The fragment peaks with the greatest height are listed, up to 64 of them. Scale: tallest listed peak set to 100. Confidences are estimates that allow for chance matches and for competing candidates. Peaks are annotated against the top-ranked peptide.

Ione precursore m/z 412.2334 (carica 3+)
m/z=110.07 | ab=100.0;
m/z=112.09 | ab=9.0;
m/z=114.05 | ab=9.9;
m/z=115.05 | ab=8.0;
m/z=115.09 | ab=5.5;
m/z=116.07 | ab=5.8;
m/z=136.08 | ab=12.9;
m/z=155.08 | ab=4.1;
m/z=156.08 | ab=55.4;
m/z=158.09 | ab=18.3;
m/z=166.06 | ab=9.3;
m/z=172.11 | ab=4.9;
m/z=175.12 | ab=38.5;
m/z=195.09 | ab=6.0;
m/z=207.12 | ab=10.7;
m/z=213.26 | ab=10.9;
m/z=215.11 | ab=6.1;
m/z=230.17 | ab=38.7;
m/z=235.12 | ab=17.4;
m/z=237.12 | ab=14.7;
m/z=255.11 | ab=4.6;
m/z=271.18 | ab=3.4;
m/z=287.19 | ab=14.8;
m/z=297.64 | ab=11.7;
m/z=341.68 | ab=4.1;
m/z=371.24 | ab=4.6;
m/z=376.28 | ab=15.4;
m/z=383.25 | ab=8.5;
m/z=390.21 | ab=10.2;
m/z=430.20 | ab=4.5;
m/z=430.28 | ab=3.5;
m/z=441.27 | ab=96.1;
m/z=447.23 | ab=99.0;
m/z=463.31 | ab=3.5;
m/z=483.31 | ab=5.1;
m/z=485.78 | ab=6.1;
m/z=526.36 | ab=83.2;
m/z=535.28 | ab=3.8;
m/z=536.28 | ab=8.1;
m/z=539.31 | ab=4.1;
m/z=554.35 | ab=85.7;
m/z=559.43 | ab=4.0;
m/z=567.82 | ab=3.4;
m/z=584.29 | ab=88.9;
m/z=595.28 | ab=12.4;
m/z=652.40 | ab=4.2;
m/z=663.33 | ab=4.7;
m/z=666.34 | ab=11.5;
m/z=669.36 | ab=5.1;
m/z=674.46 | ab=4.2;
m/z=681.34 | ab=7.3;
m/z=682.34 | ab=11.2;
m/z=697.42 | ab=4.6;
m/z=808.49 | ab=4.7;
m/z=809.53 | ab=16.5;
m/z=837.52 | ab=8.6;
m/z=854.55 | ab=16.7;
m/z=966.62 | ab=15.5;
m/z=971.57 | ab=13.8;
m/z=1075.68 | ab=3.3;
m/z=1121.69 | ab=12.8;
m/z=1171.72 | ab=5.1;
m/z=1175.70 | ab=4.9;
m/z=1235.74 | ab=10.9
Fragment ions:
110.07  immonium H
447.23  y5
441.27  b3
584.29  y6
554.35  b4
526.36  a4
230.17  whole tag
175.12  y1
158.09  y1-NH3
235.12  internal PH
287.19  b1
207.12  internal PH-CO
390.21  y4
112.09  immonium R-NH3
681.34  y7
215.11  y2-NH3
195.09  internal HG
663.33  y7-H2O
430.20  y5-NH3
155.08  internal PG
Rank 1: (+229.16)-GPGLPHGGTGR
Match probability: 99%
Other possibilities: none close
Modifications: a TMT 6/10/11-plex tag on the N-terminus; Elemental formula: C50[13C]4H88N17[15N]O15; Explained intensity: 65%

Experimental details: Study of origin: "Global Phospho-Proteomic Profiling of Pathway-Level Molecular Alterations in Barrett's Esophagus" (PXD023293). The sample originates from Homo sapiens. The sample: material: esophageal biopsy; multiplexed: Barrett's esophagus, paired adjacent normal and non-Barrett's control biopsies. The sample was digested using trypsin. MS instrument: Q Exactive HF-X. The peak lists were processed by MaxQuant, which moves fragments of known charge to their 1+ m/z.